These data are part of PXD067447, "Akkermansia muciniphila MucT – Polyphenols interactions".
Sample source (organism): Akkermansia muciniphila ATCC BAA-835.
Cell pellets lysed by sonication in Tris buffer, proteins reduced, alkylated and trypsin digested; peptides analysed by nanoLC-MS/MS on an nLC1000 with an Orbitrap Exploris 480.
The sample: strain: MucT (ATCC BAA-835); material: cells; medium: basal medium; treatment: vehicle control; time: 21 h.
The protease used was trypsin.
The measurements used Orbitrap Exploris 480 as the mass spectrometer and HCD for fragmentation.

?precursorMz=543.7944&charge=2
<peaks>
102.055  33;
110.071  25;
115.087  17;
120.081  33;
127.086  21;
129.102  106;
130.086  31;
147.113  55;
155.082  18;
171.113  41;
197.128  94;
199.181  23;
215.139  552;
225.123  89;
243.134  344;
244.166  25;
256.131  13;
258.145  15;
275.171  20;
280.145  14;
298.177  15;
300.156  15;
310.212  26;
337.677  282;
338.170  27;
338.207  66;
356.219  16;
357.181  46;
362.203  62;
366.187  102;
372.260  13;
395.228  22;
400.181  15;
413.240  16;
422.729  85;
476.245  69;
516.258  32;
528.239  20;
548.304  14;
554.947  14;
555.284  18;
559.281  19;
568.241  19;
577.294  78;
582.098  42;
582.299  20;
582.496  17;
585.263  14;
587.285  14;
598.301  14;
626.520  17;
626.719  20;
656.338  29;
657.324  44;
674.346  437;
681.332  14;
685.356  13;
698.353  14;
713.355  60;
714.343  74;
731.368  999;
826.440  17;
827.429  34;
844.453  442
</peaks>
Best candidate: ELLGPTNSQK
Chance of being right: 99%
Other candidates: none in contention
Theoretical neutral mass: 1085.5717 Da | Precursor error: +2.4 ppm | Explained intensity: 88% | Bond coverage: 8 of 9 | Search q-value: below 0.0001 | Organism: Akkermansia muciniphila | Precursor neutral mass: 1085.574 Da | Residues the ladder does not order: E1-L2
Fragment annotation: 102.055: a(1); 127.086: internal GP-CO; 129.102: y(1)-H2O; 130.086: y(1)-NH3; 147.113: y(1); 155.082: internal GP; 171.113: internal LG; 215.139: a(2); 225.123: b(2)-H2O; 243.134: b(2); 256.131: internal GPT; 258.145: y(2)-NH3; 275.171: y(2); 280.145: y(5)-H2O++; 337.677: y(6)++; 338.207: b(3)-H2O; 356.219: b(3); 357.181: y(7)-H2O++; 362.203: y(3); 366.187: y(7)++; 395.228: b(4)-H2O; 400.181: internal PTNS; 413.240: b(4); 422.729: y(8)++; 476.245: y(4); 528.239: internal PTNSQ; 559.281: y(5)-H2O; 577.294: y(5); 656.338: y(6)-H2O; 657.324: y(6)-NH3; 674.346: y(6); 713.355: y(7)-H2O; 714.343: y(7)-NH3; 731.368: y(7); 826.440: y(8)-H2O; 827.429: y(8)-NH3; 844.453: y(8)